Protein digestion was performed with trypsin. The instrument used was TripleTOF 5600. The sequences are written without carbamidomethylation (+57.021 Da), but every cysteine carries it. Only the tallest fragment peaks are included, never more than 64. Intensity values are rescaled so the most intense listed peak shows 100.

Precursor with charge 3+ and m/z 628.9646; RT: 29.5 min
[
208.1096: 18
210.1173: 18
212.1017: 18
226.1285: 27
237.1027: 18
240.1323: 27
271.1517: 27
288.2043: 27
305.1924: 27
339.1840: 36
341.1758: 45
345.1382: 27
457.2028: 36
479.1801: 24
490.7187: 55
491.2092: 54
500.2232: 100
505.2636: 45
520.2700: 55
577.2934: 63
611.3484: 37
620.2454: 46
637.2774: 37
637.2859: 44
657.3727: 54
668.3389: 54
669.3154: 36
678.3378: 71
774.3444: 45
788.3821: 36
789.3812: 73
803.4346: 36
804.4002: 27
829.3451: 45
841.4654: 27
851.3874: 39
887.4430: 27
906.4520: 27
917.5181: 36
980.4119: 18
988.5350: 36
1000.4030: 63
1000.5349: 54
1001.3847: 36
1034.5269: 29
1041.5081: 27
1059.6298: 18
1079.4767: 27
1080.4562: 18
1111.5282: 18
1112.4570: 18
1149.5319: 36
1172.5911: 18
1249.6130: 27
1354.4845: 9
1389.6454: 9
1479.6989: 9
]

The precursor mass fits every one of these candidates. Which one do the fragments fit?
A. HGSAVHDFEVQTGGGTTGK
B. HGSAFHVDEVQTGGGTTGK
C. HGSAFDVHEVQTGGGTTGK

Answer: B (HGSAFHVDEVQTGGGTTGK).

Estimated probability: 0.99
Assigned peaks:
  490.7187 b(9) 2+
  500.2232 b(5)
  520.2700 y(6)
  577.2934 y(7)
  637.2859 b(6)
  678.3378 y(8)
  788.3821 y(9)-H2O
  789.3812 y(9)-NH3
  851.3874 b(8)
  887.4430 y(10)-H2O
  980.4119 b(9)
  1034.5269 y(11)
  1079.4767 b(10)
  1149.5319 y(12)